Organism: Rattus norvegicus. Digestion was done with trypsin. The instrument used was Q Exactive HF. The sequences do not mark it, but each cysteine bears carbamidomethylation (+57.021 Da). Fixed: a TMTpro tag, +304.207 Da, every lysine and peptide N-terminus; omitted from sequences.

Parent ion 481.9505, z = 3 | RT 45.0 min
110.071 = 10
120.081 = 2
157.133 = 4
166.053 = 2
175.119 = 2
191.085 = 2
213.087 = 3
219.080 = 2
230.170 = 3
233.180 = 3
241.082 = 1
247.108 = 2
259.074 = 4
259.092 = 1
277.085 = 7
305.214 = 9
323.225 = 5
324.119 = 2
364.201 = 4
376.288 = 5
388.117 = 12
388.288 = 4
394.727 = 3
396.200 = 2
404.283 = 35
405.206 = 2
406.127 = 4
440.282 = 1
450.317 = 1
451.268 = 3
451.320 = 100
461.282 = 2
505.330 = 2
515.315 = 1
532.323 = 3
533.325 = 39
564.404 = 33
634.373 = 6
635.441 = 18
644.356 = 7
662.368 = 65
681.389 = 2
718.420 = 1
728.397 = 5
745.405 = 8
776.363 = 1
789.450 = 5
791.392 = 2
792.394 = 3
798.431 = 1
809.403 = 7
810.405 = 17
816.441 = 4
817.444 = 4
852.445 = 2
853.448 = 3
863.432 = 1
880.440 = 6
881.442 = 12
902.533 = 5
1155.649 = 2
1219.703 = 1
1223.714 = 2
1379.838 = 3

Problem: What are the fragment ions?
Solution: 451.320: y1 +K; 564.404: y2 +I; 635.441: y3 +A; 404.283: b1 +V; 533.325: b2 +E; 662.368: b3 +E; 809.403: b4 +M(ox); 880.440: b5 +A; 515.315: b2-H2O; 644.356: b3-H2O; 745.405: b4-CH4SO; 791.392: b4-H2O; 816.441: b5-CH4SO; 376.288: a1; 505.330: a2; 634.373: a3; 852.445: a5; 191.085: internal-M(ox)A-CO; 219.080: internal-M(ox)A; 241.082: internal-EE-H2O; 259.074: internal-EM(ox)-H2O; 259.092: internal-EE; 277.085: internal-EM(ox); 388.117: internal-EEM(ox)-H2O; 406.127: internal-EEM(ox); 305.214: cleaved tag; 817.444: b5-CH4SO 13C

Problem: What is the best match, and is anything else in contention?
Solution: {"VEEM(ox)AIK": "95%"}